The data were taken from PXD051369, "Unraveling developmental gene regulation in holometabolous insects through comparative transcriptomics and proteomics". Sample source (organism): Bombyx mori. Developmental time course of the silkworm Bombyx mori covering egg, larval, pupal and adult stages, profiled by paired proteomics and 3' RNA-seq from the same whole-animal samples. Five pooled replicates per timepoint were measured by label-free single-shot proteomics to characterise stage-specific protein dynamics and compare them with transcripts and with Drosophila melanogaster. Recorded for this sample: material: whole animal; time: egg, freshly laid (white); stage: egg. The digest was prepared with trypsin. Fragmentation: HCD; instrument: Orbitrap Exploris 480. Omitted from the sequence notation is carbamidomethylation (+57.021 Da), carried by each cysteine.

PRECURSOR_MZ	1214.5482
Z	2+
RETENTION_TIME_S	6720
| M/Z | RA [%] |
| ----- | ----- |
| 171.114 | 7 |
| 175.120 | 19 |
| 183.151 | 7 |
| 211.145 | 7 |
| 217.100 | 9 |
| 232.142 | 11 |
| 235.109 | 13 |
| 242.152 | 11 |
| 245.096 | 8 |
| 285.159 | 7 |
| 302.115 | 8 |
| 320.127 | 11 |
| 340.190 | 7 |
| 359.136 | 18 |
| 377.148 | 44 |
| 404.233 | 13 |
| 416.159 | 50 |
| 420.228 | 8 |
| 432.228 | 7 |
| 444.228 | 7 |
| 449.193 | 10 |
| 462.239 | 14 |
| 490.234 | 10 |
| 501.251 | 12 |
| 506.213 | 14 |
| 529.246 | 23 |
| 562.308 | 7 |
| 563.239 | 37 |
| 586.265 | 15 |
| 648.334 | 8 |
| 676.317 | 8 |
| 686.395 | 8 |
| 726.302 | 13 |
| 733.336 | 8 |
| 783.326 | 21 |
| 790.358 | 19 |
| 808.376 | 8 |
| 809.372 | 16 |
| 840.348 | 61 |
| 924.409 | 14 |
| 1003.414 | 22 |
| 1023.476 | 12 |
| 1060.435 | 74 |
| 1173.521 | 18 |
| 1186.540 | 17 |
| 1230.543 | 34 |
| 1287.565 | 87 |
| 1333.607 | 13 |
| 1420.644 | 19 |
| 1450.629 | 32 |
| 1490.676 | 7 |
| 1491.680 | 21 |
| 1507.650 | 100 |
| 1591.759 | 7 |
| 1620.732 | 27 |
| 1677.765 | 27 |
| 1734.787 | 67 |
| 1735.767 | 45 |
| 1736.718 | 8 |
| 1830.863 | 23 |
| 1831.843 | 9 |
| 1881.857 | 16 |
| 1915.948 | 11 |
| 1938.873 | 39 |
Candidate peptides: unassigned
Measured neutral mass: 2427.082 Da